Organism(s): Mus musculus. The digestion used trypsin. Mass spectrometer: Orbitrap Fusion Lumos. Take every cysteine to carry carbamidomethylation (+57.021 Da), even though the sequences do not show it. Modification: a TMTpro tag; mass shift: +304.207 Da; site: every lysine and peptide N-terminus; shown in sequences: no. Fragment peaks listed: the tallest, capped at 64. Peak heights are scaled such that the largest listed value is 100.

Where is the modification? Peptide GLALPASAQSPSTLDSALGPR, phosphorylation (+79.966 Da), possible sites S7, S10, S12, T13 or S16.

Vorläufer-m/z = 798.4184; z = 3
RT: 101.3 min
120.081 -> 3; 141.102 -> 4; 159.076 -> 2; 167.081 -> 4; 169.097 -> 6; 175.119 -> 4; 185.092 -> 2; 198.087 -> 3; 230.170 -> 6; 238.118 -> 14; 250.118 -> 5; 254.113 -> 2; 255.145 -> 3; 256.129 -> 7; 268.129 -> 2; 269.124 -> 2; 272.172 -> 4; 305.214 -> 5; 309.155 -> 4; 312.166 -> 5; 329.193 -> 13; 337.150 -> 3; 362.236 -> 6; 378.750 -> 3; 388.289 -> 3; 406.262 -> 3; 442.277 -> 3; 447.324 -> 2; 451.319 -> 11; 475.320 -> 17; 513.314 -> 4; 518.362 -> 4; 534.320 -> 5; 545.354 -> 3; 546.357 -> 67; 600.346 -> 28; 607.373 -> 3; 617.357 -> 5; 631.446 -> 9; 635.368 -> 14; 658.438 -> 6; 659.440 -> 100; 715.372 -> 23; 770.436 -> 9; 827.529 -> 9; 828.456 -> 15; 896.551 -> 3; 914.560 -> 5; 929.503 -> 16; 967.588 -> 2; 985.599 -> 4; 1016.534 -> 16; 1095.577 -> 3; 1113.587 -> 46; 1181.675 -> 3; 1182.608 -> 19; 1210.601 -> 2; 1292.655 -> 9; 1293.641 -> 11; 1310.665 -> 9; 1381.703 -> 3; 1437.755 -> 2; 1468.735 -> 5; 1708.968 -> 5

Placement on S10 fits y10 at 1016.534 and y11 at 1113.587; placement on S12 does not. Supporting ion data: b7 at 914.560 and b8 at 985.599. Fit: S10, not S7. Checked against y9 at 929.503, y10 at 1016.534 and y11 at 1113.587: S10 fits, no fit for T13. GLALPASAQS(ph)PSTLDSALGPR, with S10 as the site.

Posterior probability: 0.99
Fragment assignments: b4 = 659.44, b3 = 546.36, y11 = 1113.59, y6 = 600.35, y7 = 715.37, y12-H3PO4 = 1182.61, b2 = 475.32, y9 = 929.50, y10 = 1016.53, y8 = 828.46, int. PAS-H2O = 238.12, y3 = 329.19, y13-H3PO4 = 1310.67, a4 = 631.45, b6 = 827.53, int. PAS = 256.13, b1 = 362.24, int. PA = 169.10, y3-NH3 = 312.17, b7 = 914.56, y15-H3PO4 = 1468.74, tag ion = 305.21, int. PS-H2O = 167.08, y1 = 175.12, a3 = 518.36, y2 = 272.17, y5 = 513.31, b8 = 985.60, int. PA-CO = 141.10, b7-H2O = 896.55, y14-H3PO4 = 1381.70, y4 = 442.28, y2-NH3 = 255.15, y11-H2O = 1095.58, a2 = 447.32, int. PS = 185.09, int. AS = 159.08, b8-H2O = 967.59